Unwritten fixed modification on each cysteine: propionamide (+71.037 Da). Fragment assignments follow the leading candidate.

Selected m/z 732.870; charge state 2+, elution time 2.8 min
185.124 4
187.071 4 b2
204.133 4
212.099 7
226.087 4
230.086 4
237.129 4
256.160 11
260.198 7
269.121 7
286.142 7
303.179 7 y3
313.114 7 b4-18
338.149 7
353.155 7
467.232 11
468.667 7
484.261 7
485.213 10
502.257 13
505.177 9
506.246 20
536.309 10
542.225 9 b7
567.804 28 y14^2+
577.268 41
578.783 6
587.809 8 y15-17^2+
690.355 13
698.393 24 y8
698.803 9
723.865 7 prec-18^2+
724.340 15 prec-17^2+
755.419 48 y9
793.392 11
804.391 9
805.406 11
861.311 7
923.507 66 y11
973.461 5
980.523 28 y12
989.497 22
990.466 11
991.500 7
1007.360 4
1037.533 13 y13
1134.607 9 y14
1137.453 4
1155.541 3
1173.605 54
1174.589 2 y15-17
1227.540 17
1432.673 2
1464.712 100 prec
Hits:
#1 GESGPGGPAGPVGAAGAR | 0.90
Molecular formula: C60H97N21O22
Intensity explained: 49%
Bonds covered: 8 of 17
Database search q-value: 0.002

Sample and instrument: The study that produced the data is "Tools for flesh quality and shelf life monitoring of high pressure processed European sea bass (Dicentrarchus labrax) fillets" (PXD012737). The sample under study is from Dicentrarchus labrax. Myofibrillar (Tris/DTT/SDS) or sarcoplasmic (Tris) muscle extracts, acrylamide alkylation, short-GeLC in-gel trypsin digestion, C18 cleanup; nanoLC ChromXP C18 45 min gradient, TripleTOF 5600, IDA library of pooled mixture then SWATH per pool. Conditions of this sample: run type: pooled QC. Enzymatic digestion was performed using trypsin. Instrument = TripleTOF 5600.